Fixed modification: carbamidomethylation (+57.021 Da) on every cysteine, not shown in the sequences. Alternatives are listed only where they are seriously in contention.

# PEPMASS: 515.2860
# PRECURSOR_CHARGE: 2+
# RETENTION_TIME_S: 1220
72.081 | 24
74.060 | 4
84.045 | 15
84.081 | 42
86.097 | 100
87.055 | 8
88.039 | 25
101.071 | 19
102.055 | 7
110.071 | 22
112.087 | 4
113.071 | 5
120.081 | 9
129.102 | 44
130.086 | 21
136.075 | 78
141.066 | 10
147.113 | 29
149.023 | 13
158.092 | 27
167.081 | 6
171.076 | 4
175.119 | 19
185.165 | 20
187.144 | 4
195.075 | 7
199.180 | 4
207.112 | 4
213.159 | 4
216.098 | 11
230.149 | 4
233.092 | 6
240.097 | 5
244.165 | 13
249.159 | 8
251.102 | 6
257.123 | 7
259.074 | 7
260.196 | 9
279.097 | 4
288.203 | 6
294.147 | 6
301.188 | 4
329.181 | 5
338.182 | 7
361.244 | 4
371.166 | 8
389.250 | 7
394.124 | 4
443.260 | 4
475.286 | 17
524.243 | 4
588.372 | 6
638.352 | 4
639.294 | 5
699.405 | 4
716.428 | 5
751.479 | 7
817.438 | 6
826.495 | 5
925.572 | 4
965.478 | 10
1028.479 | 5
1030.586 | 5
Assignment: NAQQLNTIK (confidence 99%)
Chemical formula: C43H76N14O15
Calculated mass: 1028.5615 Da
Bonds covered: 6 of 8
Neutral mass: 1028.557 Da
Order not fixed by the main ion series: N1-Q3
Peak identities: 74.060 is immonium T, 84.045 is immonium Q-NH3, 84.081 is immonium K-NH3, 86.097 is immonium L/I, 87.055 is a1, 101.071 is immonium Q, 129.102 is y1-H2O, 130.086 is y1-NH3, 147.113 is y1, 158.092 is a2, 260.196 is y2, 329.181 is int(LNT), 361.244 is y3, 475.286 is y4, 588.372 is y5, 699.405 is y6-NH3, 716.428 is y6

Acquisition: The sample was sourced from Schistosoma mansoni. Sample conditions: material: male head; time: adult, 45 days after mouse infection; sex: male. Peptides were produced with trypsin as the protease.